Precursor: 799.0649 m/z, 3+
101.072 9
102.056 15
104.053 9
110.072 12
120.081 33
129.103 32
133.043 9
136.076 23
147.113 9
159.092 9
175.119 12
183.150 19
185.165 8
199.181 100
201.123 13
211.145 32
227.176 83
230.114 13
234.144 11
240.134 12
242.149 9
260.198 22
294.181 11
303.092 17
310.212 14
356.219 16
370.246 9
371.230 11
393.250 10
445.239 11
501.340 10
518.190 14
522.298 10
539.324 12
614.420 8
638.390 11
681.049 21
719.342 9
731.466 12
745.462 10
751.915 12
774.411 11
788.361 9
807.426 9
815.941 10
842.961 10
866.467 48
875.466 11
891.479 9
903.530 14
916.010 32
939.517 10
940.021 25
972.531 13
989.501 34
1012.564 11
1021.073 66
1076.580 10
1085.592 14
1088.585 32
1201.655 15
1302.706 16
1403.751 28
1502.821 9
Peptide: QGEYGLASIC(+57.02)NGGGGASAMLIQKL [90%]
PTMs: carbamidomethylation on C10
Formula: C101H167N29O34S2
Precursor mass error: +2.4 ppm
Bonds covered: 6 of 23
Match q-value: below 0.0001
From protein: Acetyl-CoA acetyltransferase, mitochondrial (ACAT1, P24752)
Location: 404-427
Measured neutral mass: 2394.173 Da
Order taken from the database: Q1-A7, S8-A16, S17-A18, I21-Q22, K23-L24
Marked peaks: 136.076 is Y immonium, 260.198 is y2, 102.056 is E immonium, 903.530 is y8, 518.190 is b5-NH3, 371.230 is y3-NH3, 501.340 is y4, 745.462 is y6, 101.072 is a1, 370.246 is y3-H2O, 719.342 is b7, 104.053 is M immonium, 133.043 is C(cam) immonium, 788.361 is b8-H2O, 614.420 is y5
Likely co-fragmented peptide: LLEPLVTQVTTLVNTSNKGPSGK/3 at m/z 799.45, with 147.113 is y1, 227.176 is b2, 356.219 is b3, 445.239 is y5, 774.411 is y8, 989.501 is y10, 1201.655 is y12, 1302.706 is y13, 1403.751 is y14, 1502.821 is y15

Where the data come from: Material from Homo sapiens was analysed. Conditions of this sample: material: brain tissue; clinical group: idiopathic Parkinson's disease. Protease used: trypsin. Spectra from Q Exactive HF, fragmentation method HCD.